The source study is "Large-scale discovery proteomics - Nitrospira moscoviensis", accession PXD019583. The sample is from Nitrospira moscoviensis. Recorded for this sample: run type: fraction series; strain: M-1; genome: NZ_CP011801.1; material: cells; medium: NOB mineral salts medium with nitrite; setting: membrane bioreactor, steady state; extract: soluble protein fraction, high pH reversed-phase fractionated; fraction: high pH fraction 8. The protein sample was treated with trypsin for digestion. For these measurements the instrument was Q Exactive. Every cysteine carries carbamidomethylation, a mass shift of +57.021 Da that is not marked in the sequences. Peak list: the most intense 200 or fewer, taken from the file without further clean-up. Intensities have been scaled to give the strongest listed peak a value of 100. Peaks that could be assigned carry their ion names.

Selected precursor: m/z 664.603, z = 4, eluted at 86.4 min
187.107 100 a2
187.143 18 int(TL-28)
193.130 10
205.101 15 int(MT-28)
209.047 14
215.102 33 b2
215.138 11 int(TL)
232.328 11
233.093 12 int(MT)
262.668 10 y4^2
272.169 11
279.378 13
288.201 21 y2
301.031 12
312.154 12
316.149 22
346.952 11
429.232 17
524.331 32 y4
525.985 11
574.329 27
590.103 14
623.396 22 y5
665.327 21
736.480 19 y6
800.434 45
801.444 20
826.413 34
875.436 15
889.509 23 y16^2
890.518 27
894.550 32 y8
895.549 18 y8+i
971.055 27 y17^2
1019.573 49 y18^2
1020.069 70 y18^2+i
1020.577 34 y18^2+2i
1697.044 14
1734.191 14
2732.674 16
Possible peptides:
  DVMTGNPYSVRPETTLGTLVHVLR - 90%
Modifications: none | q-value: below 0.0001 | Precursor neutral mass: 2654.383 Da | Stretches of unproven order: D1-V2, M3-N6, S9-L16, G17-T18, H21-V22, L23-R24